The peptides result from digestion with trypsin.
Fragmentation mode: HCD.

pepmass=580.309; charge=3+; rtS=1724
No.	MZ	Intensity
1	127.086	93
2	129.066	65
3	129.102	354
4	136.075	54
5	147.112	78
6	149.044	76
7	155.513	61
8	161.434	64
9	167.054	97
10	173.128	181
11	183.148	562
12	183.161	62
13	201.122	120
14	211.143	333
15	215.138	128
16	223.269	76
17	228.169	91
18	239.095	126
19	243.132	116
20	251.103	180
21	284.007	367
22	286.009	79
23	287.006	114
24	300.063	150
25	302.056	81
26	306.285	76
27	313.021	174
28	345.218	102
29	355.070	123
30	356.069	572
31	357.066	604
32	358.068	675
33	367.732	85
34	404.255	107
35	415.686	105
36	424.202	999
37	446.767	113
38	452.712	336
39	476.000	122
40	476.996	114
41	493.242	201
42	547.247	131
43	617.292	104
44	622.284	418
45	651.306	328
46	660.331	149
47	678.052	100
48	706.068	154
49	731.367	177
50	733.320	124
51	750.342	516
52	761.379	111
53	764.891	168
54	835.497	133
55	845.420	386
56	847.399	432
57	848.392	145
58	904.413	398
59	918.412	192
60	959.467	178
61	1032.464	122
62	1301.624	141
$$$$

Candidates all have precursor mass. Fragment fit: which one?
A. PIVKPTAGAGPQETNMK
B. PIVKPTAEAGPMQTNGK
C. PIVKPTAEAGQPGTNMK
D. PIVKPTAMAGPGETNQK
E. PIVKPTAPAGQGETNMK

Final answer: A, PIVKPTAGAGPQETNMK. For the b and y ions, the match counts are 15 for A, 6 for B, 7 for C, 6 for D and 8 for E.

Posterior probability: 99%
Fragment ions: y7^2 = 424.202, a2 = 183.148, y6 = 750.342, y7 = 847.399, y5 = 622.284, y8 = 904.413, y1-18 = 129.102, y8^2 = 452.712, b2 = 211.143, y13^2 = 651.306, y4 = 493.242, y15^2 = 764.891, y13 = 1301.624, b9 = 835.497, y6-17 = 733.320, y10 = 1032.464, b10^2 = 446.767, y7-17^2 = 415.686, b7-18^2 = 345.218, internal VK = 228.169, y1 = 147.112, internal AG = 129.066